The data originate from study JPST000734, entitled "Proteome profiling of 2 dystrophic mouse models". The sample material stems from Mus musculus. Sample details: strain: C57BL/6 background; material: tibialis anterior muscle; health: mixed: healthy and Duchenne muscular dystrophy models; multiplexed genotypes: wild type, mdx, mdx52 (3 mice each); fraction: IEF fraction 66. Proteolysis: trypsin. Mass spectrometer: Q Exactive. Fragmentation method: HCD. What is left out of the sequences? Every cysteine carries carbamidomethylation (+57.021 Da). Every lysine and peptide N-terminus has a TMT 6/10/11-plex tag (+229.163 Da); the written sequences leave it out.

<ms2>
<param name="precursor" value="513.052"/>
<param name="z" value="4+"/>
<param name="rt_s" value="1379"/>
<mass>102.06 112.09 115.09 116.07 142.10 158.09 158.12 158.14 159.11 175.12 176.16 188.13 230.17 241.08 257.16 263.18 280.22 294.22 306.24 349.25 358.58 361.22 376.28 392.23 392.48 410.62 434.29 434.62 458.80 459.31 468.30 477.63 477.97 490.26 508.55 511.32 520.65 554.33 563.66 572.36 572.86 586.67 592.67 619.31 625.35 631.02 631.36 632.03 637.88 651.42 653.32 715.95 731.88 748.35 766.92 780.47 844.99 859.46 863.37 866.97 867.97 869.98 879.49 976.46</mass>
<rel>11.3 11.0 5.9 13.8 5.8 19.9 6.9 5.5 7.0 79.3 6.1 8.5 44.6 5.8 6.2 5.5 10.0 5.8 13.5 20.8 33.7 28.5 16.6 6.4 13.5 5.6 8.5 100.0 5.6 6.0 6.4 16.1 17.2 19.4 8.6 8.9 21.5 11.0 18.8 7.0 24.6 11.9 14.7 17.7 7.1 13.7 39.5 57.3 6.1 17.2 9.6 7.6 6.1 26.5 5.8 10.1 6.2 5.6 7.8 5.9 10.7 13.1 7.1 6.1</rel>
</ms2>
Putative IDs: {"KKELDEEESVR": "99%"}
Modified residues: only the fixed ones
Calculated monoisotopic mass: 2048.1722 Da
Intensity explained: 57%
Backbone bonds with an ion: 9 of 10
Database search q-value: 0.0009
Source protein: KIF-binding protein (Kifbp, Q6ZPU9)
Location: 345-355
Residues whose order the peaks leave open: K2-E3
Fragment assignments: 102.06 (immonium E), 112.09 (immonium R-NH3), 158.09 (y1-NH3), 175.12 (y1), 230.17 (cleaved tag), 257.16 (y2-NH3), 294.22 (b1(2+)), 358.58 (b3(3+)), 361.22 (y3), 434.62 (b5(3+)), 477.63 (b6(3+)), 477.97 (b6(3+) M+1), 490.26 (y4), 508.55 (p-H2O(4+)), 520.65 (b7(3+)), 563.66 (b8(3+)), 592.67 (b9(3+)), 619.31 (y5), 651.42 (b5(2+)), 715.95 (b6(2+)), 731.88 (y10(2+)), 748.35 (y6), 780.47 (b7(2+)), 844.99 (b8(2+)), 863.37 (y7), 879.49 (b9-H2O(2+)), 976.46 (y8)